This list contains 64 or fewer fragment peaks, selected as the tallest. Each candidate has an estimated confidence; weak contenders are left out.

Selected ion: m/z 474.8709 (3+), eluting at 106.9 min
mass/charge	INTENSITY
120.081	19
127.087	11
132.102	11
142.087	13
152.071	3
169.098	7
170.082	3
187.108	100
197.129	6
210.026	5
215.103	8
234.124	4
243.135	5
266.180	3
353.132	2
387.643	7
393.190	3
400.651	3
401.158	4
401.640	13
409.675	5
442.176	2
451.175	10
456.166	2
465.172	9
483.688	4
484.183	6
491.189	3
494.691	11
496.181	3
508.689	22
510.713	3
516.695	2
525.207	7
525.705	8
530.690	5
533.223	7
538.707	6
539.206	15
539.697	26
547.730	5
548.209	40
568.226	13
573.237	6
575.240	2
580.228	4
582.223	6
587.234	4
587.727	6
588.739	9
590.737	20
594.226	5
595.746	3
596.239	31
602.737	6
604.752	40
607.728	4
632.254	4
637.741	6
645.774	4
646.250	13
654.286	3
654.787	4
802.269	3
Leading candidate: unknown

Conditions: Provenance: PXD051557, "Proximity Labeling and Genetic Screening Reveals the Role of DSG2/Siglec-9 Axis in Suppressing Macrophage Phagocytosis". organism=Homo sapiens. Recorded for this sample: strain: A375 melanoma cell line; material: cells; extract: streptavidin enrichment of biotinylated proteins. Proteolysis: trypsin. MS2 spectra: HCD, acquired on Q Exactive.